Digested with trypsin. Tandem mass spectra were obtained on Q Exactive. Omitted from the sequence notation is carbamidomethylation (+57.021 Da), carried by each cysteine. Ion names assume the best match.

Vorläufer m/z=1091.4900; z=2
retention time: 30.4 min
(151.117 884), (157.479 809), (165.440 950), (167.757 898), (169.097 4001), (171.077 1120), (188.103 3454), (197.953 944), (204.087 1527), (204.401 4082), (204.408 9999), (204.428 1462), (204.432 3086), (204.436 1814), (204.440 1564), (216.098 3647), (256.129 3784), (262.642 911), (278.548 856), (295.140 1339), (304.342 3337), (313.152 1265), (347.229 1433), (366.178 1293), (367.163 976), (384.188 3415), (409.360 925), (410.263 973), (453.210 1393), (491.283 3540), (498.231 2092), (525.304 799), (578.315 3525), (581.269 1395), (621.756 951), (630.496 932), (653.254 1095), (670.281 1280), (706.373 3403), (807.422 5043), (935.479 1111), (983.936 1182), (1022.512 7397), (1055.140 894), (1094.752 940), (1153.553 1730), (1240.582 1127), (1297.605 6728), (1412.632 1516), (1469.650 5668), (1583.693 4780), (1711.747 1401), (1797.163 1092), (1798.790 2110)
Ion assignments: y3 = 347.229 | y5 = 491.283 | y6 = 578.315 | y7 = 706.373 | y8 = 807.422 | y9 = 935.479 | y10 = 1022.512 | y11 = 1153.553 | y12 = 1240.582 | y13 = 1297.605 | y14 = 1412.632 | y15 = 1469.650 | y16 = 1583.693 | y18 = 1711.747 | y19 = 1798.790 | y21^2+ = 983.936 | b2 = 216.098 | b3 = 313.152 | b4 = 384.188 | b3-18 = 295.140 | b4-18 = 366.178 | b4-17 = 367.163 | b5-18 = 453.210 | b7-18 = 581.269 | a2 = 188.103 | int. PA = 169.097 | int. PAS = 256.129 | int. PASGAN = 498.231
Sequence: NTPASGANGDGSMSQTQSGSTVK (secure, 99%)
PTMs: none
Mass error: +2.3 ppm
Observed mass: 2180.965 Da